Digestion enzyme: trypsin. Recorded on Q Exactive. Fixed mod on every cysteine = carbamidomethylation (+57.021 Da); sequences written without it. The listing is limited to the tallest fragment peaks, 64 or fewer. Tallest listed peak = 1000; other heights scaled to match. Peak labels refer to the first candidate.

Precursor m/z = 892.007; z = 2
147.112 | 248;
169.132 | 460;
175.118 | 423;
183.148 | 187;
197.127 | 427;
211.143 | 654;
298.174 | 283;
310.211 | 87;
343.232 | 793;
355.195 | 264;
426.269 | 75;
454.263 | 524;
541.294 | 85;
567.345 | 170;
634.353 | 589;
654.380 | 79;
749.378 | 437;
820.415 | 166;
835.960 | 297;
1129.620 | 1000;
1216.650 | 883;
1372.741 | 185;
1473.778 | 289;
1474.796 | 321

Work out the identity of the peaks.
147.112 → y1 +K
343.232 → y3 +PV
634.353 → y6 +GAY
749.378 → y7 +D
820.415 → y8 +A
1129.620 → y11 +PVI
1216.650 → y12 +S
1372.741 → y14 +GV
1473.778 → y15 +T
211.143 → b2 +IP
310.211 → b3 +V
567.345 → b6 +TGV
654.380 → b7 +S
183.148 → a2
169.132 → int. PV-CO
197.127 → int. PV
298.174 → int. PVT
355.195 → int. PVTG
454.263 → int. PVTGV
541.294 → int. PVTGVS

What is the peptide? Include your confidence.
IPVTGVSPVIADGAYPVK
Certainty: 99%